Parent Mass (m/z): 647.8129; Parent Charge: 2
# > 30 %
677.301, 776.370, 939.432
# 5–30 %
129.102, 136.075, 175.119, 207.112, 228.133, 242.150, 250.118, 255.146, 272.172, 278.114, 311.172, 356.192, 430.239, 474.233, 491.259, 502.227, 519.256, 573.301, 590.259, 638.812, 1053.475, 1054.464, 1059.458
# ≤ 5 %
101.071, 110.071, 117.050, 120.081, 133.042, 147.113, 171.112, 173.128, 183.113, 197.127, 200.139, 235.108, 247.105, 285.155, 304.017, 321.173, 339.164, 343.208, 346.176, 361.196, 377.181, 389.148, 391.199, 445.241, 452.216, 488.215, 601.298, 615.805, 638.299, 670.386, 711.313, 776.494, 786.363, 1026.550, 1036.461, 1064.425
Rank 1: AGLNYVSC[+57.0215]SAPR
Confidence in the match: 99%
Formula: C54H87N17O18S; Theoretical neutral mass: 1293.6136 Da; Mass error: -1.8 ppm; Intensity explained: 72%; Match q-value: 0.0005; Protein: Pyruvate, phosphate dikinase (ppdK, A0A9E4P7Z8); Residues: 894-905; Measured neutral mass: 1293.611 Da; Order not shown by the fragments: A1-L3, S7-C8
Labelled peaks:
ion	m/z
a_2	101.071
imm. C(cam)	133.042
imm. Y	136.075
internal GL	171.112
y_1	175.119
internal LN-28	200.139
internal LN	228.133
b_3	242.150
internal NY-28	250.118
y_2-17	255.146
y_2	272.172
internal NY	278.114
internal GLN	285.155
b_4-17	339.164
y_3	343.208
b_4	356.192
internal NYV	377.181
internal LNY	391.199
y_4	430.239
a_5	491.259
b_5-17	502.227
b_5	519.256
b_6-17	601.298
prec-18^2+	638.812
y_6	677.301
y_7	776.370
y_8	939.432
y_9-17	1036.461
y_9	1053.475

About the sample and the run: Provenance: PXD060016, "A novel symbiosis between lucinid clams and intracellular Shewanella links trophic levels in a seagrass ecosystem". Sample details: organism: Loripes orbiculatus with symbionts (Candidatus Thiodiazotropha taylori, Shewanella sp.); material: gill tissue; setting: intertidal seagrass sediment. Digest: trypsin. Mass spectrometer: Q Exactive HF. Fragmentation method: HCD.